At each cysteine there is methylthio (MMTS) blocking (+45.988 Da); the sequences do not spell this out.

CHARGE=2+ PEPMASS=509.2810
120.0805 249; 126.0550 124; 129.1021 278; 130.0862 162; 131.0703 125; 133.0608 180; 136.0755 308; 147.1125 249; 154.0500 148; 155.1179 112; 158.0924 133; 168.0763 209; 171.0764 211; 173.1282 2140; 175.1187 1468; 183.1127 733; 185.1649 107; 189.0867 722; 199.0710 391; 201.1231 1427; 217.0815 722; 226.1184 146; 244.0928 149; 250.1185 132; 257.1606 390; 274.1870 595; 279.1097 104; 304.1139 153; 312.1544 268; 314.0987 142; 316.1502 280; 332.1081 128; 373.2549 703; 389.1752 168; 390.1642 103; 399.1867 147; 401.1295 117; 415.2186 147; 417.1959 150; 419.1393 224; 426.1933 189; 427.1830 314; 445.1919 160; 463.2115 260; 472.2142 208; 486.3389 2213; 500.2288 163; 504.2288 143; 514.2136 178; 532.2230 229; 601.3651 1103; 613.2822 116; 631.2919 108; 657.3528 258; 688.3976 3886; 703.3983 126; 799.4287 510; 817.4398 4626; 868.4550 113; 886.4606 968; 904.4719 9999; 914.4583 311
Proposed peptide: ISESDLVVR
Estimated probability: 99%
PTMs: none
Formula: C43H76N12O16
Theoretical neutral mass: 1016.5502 Da
Matched intensity: 86%
Bond coverage: 8 of 8
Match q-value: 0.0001
Source protein: Protein CHUP1, chloroplastic (AXG93_1593s1130, A0A176WMQ7)
Location: 395-403
Order not shown by the fragments: none
Matched peaks: 175.1187 y1; 274.1870 y2; 373.2549 y3; 486.3389 y4; 601.3651 y5; 688.3976 y6; 817.4398 y7; 904.4719 y8; 201.1231 b2; 417.1959 b4; 532.2230 b5; 158.0924 y1-NH3; 257.1606 y2-NH3; 799.4287 y7-H2O; 886.4606 y8-H2O; 183.1127 b2-H2O; 312.1544 b3-H2O; 399.1867 b4-H2O; 514.2136 b5-H2O; 173.1282 a2; 504.2288 a5; 189.0867 int. SE-CO; 199.0710 int. SE-H2O; 217.0815 int. SE; 304.1139 int. SES; 314.0987 int. ESD-H2O; 316.1502 int. SDL; 332.1081 int. ESD; 415.2186 int. SDLV; 419.1393 int. SESD; 445.1919 int. ESDL

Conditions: Origin (species): Marchantia polymorpha. Proteolytic enzyme: trypsin. Run on Orbitrap Exploris 480, fragmented with HCD.